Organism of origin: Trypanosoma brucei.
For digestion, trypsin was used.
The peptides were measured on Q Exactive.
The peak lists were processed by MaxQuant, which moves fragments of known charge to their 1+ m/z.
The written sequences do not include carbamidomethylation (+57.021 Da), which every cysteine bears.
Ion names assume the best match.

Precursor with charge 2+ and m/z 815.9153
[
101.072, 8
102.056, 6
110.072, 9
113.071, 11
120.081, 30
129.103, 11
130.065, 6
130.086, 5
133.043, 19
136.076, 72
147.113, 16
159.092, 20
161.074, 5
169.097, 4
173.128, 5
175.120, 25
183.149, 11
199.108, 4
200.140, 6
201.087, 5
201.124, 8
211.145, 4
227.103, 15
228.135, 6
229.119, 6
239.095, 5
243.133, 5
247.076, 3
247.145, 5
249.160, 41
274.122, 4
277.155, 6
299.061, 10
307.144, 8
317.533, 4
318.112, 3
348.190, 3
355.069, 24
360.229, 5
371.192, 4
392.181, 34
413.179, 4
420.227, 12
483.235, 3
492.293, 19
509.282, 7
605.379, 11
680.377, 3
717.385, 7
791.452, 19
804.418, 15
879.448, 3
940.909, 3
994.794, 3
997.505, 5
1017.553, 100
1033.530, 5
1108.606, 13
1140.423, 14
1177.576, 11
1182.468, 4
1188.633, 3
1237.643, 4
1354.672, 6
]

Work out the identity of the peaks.
120.081 immonium F | 129.103 y1-18 | 130.086 y1-17 | 133.043 immonium C(cam) | 136.076 immonium Y | 147.113 y1 | 249.160 a2 | 277.155 b2 | 307.144 y2 | 348.190 internal TVF | 360.229 internal VFI | 392.181 b3 | 420.227 y3 | 680.377 y5 | 1108.606 y9 | 1354.672 y11

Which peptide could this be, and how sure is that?
YIDMLDTVFILCK
Match confidence: high, 99%

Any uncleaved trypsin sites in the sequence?
Zero missed sites.

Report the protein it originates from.
Fatty acid elongase 4 (ELO4, Q57X51), residues 110 to 122.

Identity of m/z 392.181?
What appears at m/z 392.181 is b3, namely the first 3 residues (YID), charge 1+.

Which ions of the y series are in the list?
y1, y2, y3, y5, y9 and y11.